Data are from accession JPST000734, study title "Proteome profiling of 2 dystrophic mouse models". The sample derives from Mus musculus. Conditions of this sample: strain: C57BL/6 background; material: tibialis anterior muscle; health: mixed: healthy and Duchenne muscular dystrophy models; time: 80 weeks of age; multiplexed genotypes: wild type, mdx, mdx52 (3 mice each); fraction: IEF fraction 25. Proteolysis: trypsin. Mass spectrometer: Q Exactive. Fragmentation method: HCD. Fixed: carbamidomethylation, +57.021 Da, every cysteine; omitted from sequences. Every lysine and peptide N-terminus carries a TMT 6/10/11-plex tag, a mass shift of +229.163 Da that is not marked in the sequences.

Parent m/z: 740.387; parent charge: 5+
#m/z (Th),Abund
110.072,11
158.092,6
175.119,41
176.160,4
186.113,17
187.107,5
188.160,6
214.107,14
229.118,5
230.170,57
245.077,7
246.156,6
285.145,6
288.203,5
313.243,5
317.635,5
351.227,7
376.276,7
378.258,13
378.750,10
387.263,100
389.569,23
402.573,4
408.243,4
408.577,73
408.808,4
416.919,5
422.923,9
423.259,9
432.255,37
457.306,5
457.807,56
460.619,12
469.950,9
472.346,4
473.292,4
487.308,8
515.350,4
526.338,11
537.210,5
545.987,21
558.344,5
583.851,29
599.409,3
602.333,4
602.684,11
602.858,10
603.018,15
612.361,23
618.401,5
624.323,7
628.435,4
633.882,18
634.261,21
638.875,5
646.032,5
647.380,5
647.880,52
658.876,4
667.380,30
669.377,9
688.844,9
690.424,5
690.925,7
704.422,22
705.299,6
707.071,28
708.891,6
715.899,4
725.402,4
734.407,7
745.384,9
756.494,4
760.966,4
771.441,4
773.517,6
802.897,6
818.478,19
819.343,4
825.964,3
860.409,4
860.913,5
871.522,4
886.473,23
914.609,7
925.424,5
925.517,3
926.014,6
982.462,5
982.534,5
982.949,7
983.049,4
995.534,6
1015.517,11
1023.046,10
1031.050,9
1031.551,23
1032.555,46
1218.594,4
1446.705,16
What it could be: {"VKLDHDGAILDVDEDDIEKANAPSCDR": 0.99}
Modified residues: only the fixed ones
Monoisotopic mass: 3696.8874 Da
Intensity explained: 50%
Cleavages seen: 19 of 26
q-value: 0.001
Species: Mus musculus
Measured neutral mass: 3696.899 Da
Annotation:
mz,ion
110.072,imm. H
158.092,y1-NH3
175.119,y1
229.118,internal LD
230.170,tag ion
245.077,internal DE
317.635,y5 2+
351.227,b5 3+
389.569,b6 3+
408.577,b7 3+
432.255,b8 3+
457.807,b4 2+
469.950,b9 3+
487.308,internal EK
526.338,b5 2+
537.210,y4
545.987,b11 3+
558.344,internal EKA
583.851,b6 2+
612.361,b7 2+
624.323,y9 2+
634.261,y5
638.875,b8-H2O 2+
647.880,b8 2+
688.844,y10 2+
704.422,b9 2+
705.299,y6
745.384,y11 2+
760.966,b10 2+
802.897,y12 2+
818.478,b11 2+
819.343,y7
860.409,y13 2+
860.913,y13 2+ isotope
914.609,b4
925.517,b13 2+
926.014,b13 2+ isotope